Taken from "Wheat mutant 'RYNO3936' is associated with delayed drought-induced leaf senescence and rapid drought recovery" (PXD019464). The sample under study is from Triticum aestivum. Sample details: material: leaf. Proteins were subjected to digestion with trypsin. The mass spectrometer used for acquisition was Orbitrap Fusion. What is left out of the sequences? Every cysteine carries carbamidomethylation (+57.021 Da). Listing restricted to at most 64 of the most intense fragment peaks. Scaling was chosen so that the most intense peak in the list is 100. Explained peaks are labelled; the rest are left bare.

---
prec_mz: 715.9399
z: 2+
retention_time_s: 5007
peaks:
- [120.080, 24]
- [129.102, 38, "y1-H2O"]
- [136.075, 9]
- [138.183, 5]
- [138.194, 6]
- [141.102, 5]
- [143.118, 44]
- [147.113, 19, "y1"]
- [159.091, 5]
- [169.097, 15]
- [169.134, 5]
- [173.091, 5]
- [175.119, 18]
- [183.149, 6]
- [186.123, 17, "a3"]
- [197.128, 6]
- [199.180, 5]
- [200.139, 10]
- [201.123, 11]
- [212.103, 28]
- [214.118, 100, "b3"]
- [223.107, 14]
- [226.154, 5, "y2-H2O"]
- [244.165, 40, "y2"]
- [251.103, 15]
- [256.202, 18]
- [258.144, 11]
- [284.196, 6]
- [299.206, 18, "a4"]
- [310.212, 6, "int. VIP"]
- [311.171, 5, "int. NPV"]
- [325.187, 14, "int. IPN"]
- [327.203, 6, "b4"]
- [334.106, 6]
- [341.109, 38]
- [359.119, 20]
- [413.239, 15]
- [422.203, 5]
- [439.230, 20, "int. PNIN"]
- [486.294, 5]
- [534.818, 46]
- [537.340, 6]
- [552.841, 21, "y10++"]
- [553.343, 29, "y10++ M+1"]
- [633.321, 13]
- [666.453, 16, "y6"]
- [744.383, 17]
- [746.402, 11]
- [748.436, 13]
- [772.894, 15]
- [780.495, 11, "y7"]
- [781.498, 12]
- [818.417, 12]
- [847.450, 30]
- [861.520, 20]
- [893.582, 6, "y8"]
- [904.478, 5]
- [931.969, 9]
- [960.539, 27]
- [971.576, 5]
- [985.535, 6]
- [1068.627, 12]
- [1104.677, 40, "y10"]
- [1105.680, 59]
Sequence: GGVIPNINPVLLPK (50%) or GGVLPNINPVLLPK (50%)
I/L variants: identical fragment masses.